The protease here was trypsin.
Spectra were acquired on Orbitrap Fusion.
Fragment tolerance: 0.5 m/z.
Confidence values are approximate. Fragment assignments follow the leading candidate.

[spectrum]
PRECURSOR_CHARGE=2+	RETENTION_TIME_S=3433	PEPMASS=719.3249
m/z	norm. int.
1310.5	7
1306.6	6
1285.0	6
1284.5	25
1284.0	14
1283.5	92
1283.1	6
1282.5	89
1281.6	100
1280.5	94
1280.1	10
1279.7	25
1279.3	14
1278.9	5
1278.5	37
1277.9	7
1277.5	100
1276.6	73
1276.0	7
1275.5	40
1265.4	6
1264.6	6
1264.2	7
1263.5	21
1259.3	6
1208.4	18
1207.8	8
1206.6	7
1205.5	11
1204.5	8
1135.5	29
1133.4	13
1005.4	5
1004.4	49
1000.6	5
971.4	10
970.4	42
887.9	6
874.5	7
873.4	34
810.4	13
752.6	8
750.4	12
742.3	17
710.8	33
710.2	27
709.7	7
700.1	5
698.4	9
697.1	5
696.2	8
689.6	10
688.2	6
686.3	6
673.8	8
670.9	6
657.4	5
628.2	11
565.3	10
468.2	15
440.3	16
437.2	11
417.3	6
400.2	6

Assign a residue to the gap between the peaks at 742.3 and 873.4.
Spacing 131.1 -> methionine (M), residue mass 131.0.

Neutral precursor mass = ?
M = (m/z − 1.00728) × 2 = 1436.635 Da.

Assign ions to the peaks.
- a1, 440.3
- b1, 468.2
- y4, 565.3
- b2, 628.2
- y5, 696.2
- precursor-H2O(2+), 710.2
- b3, 742.3
- y6, 810.4
- b4, 873.4
- b4 iso1, 874.5
- y7, 970.4
- y7 iso1, 971.4
- b5, 1004.4
- b5 iso1, 1005.4
- b6, 1135.5
- b7, 1263.5

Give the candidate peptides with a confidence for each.
[+304.2071]-YC[+57.0215]NMMMQR (99%)